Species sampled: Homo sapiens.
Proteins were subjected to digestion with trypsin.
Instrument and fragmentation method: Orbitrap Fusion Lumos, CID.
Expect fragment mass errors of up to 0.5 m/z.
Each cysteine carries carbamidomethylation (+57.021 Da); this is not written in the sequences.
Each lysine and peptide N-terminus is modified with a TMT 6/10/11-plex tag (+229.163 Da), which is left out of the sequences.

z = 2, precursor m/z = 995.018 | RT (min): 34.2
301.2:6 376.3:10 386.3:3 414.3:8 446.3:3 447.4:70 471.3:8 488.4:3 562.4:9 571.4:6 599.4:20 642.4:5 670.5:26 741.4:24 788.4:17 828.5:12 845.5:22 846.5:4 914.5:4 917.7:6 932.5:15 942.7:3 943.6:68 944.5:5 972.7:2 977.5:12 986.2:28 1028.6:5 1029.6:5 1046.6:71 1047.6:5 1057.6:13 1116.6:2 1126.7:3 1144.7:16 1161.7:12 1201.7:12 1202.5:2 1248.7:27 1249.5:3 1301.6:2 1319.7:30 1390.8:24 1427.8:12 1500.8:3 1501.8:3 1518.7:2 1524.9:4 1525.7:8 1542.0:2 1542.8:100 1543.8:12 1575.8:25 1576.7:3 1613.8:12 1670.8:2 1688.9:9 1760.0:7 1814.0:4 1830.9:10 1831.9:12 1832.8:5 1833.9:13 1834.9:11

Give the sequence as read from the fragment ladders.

A neutral mass of 1988.021 Da follows from the precursor at m/z 995.018 with charge 2+.

y-ion ladder, read starting at the C-terminus, from H2O plus a proton (19.018):
y1 376.3: +357.3 = K(+229.16)
y2 447.4: +71.1 = A
y3 562.4: +115.0 = D
y? 845.5: +283.1 = maybe P + W; order not shown
y? 932.5: +87.0 = S
y? 1046.6: +114.1 = N
y? 1161.7: +115.1 = D
y? 1248.7: +87.0 = S
y? 1319.7: +71.0 = A
y? 1390.8: +71.1 = A
y? 1518.7: +127.9 = Q
y? 1575.8: +57.1 = G
y? 1688.9: +113.1 = L/I
Final y -> MH+: 300.1 = A with the terminal +229.16

From the N-terminus, the b series, with one proton (1.007) as its origin:
b1 301.2: +300.2 = A with the terminal +229.16
b2 414.3: +113.1 = L/I
b3 471.3: +57.0 = G
b4 599.4: +128.1 = Q
b5 670.5: +71.1 = A
b6 741.4: +70.9 = A
b7 828.5: +87.1 = S
b8 943.6: +115.1 = D
b9 1057.6: +114.0 = N
b10 1144.7: +87.1 = S
b11 1201.7: +57.0 = G
b13 1427.8: +226.1 = maybe E + P, or L/I + L/I; order not shown
b14 1542.8: +115.0 = D
b15 1613.8: +71.0 = A
Delta mass, final b ion to full peptide (MH+ minus water): 357.2 = K(+229.16)

Sequence with mass gaps: ALGQAASDNSG<226.1>DAK. L is written for L/I.

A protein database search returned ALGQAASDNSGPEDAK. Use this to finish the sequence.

The gap of 226.1 is PE, calculated 226.095.
The peptide's calculated mass is 1988.022 Da.

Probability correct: 99%
Labelled peaks: 376.3 is y1+ +K | 447.4 is y2+ +A | 562.4 is y3+ +D | 845.5 is y6+ +GPE | 932.5 is y7+ +S | 1046.6 is y8+ +N | 1161.7 is y9+ +D | 1248.7 is y10+ +S | 1319.7 is y11+ +A | 1390.8 is y12+ +A | 1518.7 is y13+ +Q | 1575.8 is y14+ +G | 1688.9 is y15+ +L | 301.2 is b1+ +A | 414.3 is b2+ +L | 471.3 is b3+ +G | 599.4 is b4+ +Q | 670.5 is b5+ +A | 741.4 is b6+ +A | 828.5 is b7+ +S | 943.6 is b8+ +D | 1057.6 is b9+ +N | 1144.7 is b10+ +S | 1201.7 is b11+ +G | 1427.8 is b13+ +PE | 1542.8 is b14+ +D | 1613.8 is b15+ +A | 914.5 is y7-H2O+ | 1028.6 is y8-H2O+ | 1301.6 is y11-H2O+ | 1500.8 is y13-H2O+ | 1501.8 is y13-NH3+ | 1670.8 is y15-H2O+ | 1126.7 is b10-H2O+ | 1524.9 is b14-H2O+ | 1525.7 is b14-NH3+ | 386.3 is a2+ | 571.4 is a4+ | 642.4 is a5+ | 1116.6 is a10+ | 788.4 is y5+ or y14++ | 986.2 is parent-H2O++ | 846.5 is y6+ isotope | 944.5 is b8+ isotope | 1047.6 is y8+ isotope | 1543.8 is b14+ isotope | 1576.7 is y14+ isotope